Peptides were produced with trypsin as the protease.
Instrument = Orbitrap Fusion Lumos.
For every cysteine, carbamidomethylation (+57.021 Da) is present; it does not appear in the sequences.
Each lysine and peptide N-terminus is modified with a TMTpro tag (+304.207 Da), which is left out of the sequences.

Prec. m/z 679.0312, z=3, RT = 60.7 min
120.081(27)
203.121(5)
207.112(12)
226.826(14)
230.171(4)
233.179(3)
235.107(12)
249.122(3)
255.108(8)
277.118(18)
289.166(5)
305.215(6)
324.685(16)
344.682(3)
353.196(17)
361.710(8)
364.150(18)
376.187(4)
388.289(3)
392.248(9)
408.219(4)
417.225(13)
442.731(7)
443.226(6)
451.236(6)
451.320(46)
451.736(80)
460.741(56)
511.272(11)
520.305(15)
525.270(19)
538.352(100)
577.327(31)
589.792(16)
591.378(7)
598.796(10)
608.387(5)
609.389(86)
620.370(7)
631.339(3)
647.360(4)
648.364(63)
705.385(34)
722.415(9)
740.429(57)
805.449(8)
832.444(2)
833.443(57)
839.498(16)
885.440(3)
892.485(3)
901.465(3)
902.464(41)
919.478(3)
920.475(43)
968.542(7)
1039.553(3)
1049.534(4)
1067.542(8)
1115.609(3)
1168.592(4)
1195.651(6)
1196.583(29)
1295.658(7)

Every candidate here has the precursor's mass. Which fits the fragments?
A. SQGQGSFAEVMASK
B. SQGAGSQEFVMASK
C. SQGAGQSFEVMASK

Answer: C (SQGAGQSFEVMASK). Matched b and y ions per candidate: 13 for A, 15 for B and 17 for C.

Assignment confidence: high, 99%
Explained peaks:
| m/z | ion |
|---|---|
| 120.08 | F immonium |
| 207.11 | internal SF-CO |
| 235.11 | internal SF |
| 249.12 | internal FE-CO |
| 277.12 | internal FE |
| 305.22 | whole tag |
| 361.71 | y4-H2O(2+) |
| 364.15 | internal SFE |
| 376.19 | internal FEV |
| 392.25 | b1 |
| 451.32 | y1 |
| 520.31 | b2 |
| 538.35 | y2 |
| 577.33 | b3 |
| 591.38 | y3-H2O |
| 609.39 | y3 |
| 620.37 | a4 |
| 631.34 | b4-NH3 |
| 648.36 | b4 |
| 705.39 | b5 |
| 722.42 | y4-H2O |
| 740.43 | y4 |
| 805.45 | a6 |
| 833.44 | b6 |
| 839.50 | y5 |
| 892.49 | a7 |
| 902.46 | b7-H2O |
| 920.48 | b7 |
| 968.54 | y6 |
| 1039.55 | a8 |
| 1049.53 | b8-H2O |
| 1067.54 | b8 |
| 1115.61 | y7 |
| 1168.59 | a9 |
| 1196.58 | b9 |
| 1295.66 | b10 |